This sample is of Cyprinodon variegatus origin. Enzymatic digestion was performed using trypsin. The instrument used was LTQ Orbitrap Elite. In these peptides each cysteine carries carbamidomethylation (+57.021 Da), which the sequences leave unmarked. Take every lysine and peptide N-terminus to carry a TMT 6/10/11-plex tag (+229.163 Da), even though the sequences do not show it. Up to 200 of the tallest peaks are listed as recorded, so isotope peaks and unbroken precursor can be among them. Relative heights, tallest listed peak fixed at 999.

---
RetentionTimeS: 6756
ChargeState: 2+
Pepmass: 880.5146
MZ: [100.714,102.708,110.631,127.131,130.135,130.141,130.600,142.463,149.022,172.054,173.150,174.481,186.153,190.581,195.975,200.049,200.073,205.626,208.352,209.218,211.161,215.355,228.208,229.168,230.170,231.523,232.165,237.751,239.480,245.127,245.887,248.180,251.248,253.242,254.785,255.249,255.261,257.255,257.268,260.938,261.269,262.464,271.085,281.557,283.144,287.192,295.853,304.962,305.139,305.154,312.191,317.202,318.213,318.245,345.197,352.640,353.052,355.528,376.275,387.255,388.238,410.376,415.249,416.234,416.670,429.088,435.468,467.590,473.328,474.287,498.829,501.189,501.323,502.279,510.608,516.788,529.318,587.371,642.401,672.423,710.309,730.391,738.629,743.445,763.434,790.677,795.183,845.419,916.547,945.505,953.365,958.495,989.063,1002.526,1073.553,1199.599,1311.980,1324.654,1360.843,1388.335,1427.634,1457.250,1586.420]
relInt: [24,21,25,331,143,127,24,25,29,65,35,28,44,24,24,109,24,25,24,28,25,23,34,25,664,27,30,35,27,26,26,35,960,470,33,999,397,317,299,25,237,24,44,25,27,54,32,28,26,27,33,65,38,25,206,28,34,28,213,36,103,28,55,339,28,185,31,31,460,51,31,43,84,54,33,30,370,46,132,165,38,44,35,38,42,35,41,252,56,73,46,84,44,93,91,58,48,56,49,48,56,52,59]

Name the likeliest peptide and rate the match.
DAIITSN(+0.98)GALTPK [0.95]

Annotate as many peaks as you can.
127.131	reporter ion
130.135	reporter ion
130.141	reporter ion
230.170	tag ion
312.191	internal LTP
317.202	a(1)
345.197	b(1)
376.275	y(1)
388.238	a(2)
416.234	b(2)
473.328	y(2)
501.323	a(3)
529.318	b(3)
642.401	b(4)
743.445	b(5)
945.505	b(7)
1002.526	b(8)

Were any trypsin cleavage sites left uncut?
No site was missed.

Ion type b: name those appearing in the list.
b1, b2, b3, b4, b5, b7 and b8.

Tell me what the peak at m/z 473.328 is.
mz=473.328; ion=y(2); description=the last 2 residues (PK), charge 1+